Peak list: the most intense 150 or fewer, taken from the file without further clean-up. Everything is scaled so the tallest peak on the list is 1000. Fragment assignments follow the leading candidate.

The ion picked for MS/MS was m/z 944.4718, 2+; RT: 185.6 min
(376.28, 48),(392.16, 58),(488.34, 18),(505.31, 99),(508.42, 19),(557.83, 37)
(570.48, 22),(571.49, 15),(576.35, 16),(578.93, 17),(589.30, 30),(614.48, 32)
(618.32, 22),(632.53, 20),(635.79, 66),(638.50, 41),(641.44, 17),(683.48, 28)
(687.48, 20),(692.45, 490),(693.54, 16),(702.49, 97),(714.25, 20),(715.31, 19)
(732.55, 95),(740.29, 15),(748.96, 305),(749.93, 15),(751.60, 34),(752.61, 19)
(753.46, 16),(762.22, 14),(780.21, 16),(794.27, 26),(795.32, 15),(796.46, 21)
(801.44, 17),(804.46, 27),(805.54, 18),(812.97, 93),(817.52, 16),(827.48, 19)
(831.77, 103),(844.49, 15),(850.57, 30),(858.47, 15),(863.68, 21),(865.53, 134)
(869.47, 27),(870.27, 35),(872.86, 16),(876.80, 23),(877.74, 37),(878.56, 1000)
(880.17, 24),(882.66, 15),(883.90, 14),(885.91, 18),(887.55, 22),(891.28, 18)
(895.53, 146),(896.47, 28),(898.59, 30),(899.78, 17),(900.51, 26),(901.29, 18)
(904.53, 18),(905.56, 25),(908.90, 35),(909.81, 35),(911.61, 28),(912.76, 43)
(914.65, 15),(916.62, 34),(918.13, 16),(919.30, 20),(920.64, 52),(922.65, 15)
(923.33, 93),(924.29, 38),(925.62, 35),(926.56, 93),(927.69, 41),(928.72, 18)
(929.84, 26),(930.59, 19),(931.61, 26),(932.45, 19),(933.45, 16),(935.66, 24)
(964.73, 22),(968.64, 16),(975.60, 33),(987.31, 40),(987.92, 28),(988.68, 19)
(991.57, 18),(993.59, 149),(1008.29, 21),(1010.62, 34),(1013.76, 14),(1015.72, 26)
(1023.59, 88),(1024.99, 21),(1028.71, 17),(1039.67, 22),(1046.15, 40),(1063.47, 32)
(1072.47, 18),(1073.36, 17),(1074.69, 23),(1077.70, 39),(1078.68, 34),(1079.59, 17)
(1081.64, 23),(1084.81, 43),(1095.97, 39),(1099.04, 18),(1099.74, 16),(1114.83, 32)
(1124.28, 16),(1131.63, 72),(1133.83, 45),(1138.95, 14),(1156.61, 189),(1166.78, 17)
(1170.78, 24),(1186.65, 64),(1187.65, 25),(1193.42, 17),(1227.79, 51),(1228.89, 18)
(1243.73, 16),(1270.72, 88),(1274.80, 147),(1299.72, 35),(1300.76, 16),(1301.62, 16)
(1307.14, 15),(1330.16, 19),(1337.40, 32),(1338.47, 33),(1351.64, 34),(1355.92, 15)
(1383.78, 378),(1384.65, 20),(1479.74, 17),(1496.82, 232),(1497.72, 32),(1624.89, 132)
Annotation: 392.16: y_3, 505.31: y_4, 618.32: y_5, 732.55: y_6, 895.53: y_7, 1023.59: y_8, 1186.65: y_9, 1299.72: y_10, 589.30: b_3, 702.49: b_4, 865.53: b_5, 993.59: b_6, 1156.61: b_7, 1270.72: b_8, 1383.78: b_9, 1496.82: b_10, 1624.89: b_11, 975.60: b_6-H2O, 896.47: y_7 isotope, 1187.65: y_9 isotope, 1300.76: y_10 isotope, 1384.65: b_9 isotope, 1497.72: b_10 isotope
First choice: (tmt)-ETELYQYNILQMN, 0.99
Modifications: a TMT 6/10/11-plex tag on the N-terminus
Monoisotopic mass: 1886.9287 Da
Precursor mass error: +0.2 ppm
Bond coverage: 9 of 12
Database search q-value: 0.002
Taxon: Homo sapiens
Peptide ends: one end was not made by the enzyme
Residues the ladder does not order: E1-E3, M12-N13

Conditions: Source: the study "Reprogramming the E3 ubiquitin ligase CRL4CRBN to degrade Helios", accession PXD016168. Species of origin: Homo sapiens. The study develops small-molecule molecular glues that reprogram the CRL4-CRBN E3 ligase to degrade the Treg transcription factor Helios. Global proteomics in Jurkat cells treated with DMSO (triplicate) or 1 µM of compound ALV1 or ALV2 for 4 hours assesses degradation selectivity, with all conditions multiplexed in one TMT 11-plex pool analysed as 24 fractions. Experimental condition: run type: fraction series; strain: Jurkat; material: cells; health: T-cell acute lymphoblastic leukemia cell line; time: 4 hours; tmt channels: vehicle (DMSO) x3, ALV1 1 µM, ALV2 1 µM; fraction: 16. Digestion was done with trypsin. Mass spectrometer Orbitrap Fusion Lumos, fragmentation CID. Fragment tolerance: 0.5 m/z.